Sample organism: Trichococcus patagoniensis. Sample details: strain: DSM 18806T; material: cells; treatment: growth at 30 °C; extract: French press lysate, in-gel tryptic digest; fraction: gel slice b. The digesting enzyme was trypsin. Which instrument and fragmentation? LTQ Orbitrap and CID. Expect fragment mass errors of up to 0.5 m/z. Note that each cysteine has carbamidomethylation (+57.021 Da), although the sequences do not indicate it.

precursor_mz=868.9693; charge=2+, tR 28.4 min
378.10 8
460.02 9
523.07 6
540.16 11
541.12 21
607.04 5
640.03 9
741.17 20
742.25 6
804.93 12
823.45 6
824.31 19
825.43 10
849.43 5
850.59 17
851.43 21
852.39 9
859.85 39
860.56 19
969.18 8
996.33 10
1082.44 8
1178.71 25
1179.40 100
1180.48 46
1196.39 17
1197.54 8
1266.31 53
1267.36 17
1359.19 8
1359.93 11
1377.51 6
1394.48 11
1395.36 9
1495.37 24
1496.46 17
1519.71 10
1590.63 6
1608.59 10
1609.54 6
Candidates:
- KLTQSPLVETVYCAK [near certain, 99%]
Chemical formula: C77H129N19O24S; Calculated mass: 1735.9179 Da; Bonds covered: 12 of 14; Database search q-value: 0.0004; Neutral mass: 1735.924 Da
Peak labels:
mz,ion
378.10,y3
523.07,y4-H2O
540.16,b5-H2O
541.12,y4 or b5-NH3
640.03,y5
741.17,y6
742.25,y6 isotope
804.93,y14(2+)
849.43,b8-H2O
859.85,p-H2O(2+)
860.56,p-NH3(2+)
969.18,y8
996.33,b9
1082.44,y9
1179.40,y10
1180.48,y10 isotope
1196.39,b11
1197.54,b11 isotope
1266.31,y11
1267.36,y11 isotope
1377.51,y12-NH3
1394.48,y12
1395.36,y12 isotope
1495.37,y13
1496.46,y13 isotope
1519.71,b13
1608.59,y14
1609.54,y14 isotope